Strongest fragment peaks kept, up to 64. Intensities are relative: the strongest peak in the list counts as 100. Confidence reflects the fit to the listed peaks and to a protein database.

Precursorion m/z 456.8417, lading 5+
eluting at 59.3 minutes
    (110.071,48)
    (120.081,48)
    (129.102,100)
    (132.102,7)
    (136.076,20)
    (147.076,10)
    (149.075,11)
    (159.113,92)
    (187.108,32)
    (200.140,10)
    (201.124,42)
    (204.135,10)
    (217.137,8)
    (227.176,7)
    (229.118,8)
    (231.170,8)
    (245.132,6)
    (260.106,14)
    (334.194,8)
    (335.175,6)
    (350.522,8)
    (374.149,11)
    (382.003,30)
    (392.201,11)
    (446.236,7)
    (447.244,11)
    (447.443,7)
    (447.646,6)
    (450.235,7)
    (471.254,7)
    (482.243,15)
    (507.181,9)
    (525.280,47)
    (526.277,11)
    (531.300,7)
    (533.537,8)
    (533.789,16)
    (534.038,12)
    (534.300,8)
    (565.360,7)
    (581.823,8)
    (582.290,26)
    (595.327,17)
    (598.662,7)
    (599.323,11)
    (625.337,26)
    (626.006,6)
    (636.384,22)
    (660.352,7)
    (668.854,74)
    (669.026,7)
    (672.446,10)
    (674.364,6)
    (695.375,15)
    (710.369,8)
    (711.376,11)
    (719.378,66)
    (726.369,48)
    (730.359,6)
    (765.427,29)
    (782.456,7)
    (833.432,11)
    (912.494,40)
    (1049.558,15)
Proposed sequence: MQNIKDITSSIHFEAYRVK (high)
Formula: C101H162N28O30S; Theoretical neutral mass: 2279.1732 Da; Matched intensity: 55%; Protein: Septin-9 (SEPTIN9, Q9UHD8); Position in protein: 545-563; Species: Homo sapiens; Stretches of unproven order: M1-Q2, A15-K19
Fragment matches: 110.071 is imm H, 120.081 is imm F, 129.102 is y1-H2O, 136.076 is imm Y, 201.124 is SI internal, 229.118 is DI internal, 260.106 is b2, 350.522 is y8^3+, 374.149 is b3, 446.236 is y11^3+, 471.254 is NIKD internal, 525.280 is y8^2+, 581.823 is y9^2+, 598.662 is y15^3+, 625.337 is y10^2+, 636.384 is y5, 668.854 is y11^2+, 674.364 is y17^3+, 710.369 is y12-H2O^2+, 719.378 is y12^2+, 730.359 is b6, 765.427 is y6, 833.432 is y14^2+, 912.494 is y7, 1049.558 is y8

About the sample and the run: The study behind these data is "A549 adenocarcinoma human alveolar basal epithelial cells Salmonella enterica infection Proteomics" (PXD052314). The study's record names Escherichia coli and Homo sapiens. The sample: strain: A549; material: cells. Protease: none. Precursors were fragmented using HCD; instrument: Orbitrap Exploris 480.